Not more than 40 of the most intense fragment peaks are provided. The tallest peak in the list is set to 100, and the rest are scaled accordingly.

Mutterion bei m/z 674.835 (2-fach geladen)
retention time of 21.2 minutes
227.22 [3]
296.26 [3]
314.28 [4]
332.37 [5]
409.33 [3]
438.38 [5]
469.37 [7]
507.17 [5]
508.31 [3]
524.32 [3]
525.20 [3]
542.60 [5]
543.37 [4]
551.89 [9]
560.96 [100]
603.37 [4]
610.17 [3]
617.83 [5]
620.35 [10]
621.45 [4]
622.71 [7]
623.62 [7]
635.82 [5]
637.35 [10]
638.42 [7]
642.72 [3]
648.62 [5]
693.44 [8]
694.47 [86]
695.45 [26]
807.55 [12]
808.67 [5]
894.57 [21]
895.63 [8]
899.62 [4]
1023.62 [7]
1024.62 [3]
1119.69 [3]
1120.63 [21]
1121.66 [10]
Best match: NNPESLPQHFR[Label:13C(6)15N(4)] 99%
Modified residues: a heavy SILAC label on R11
Molecular formula: C52[13C]6H87N15[15N]4O18
Intensity explained: 79%
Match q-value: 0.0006
From protein: LIM domain and actin-binding protein 1 (Lima1, Q9ERG0)
Location: 55-65
Protein's organism: Mus musculus
Neutral mass: 1347.655 Da
Residues the ladder does not order: P7-Q8, F10-R11
Marked peaks: y9++ (560.96), y5+ (694.47), y5+ 13C (695.45), y7+ (894.57), y9+ (1120.63), y6+ (807.55), y9+ 13C (1121.66), b6-H2O+ (637.35), y9-H2O++ (551.89), y7+ 13C (895.63), y3+ (469.37), y8+ (1023.62), y2+ (332.37), y6+ 13C (808.67), y10++ (617.83), b4-NH3+ (438.38), y2-H2O+ (314.28), b5-NH3+ (525.20), y8+ 13C (1024.62), b5-H2O+ (524.32)

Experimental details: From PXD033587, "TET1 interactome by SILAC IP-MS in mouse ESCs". The sample material stems from Mus musculus. Conditions of this sample: material: embryonic stem cells; silac mix: empty vector IP (light) vs Tet1 FLAG IP (heavy). Digestion of the proteins employed trypsin. Data were collected with CID fragmentation on LTQ Orbitrap Velos. Fragment m/z values are accurate only to about 0.5.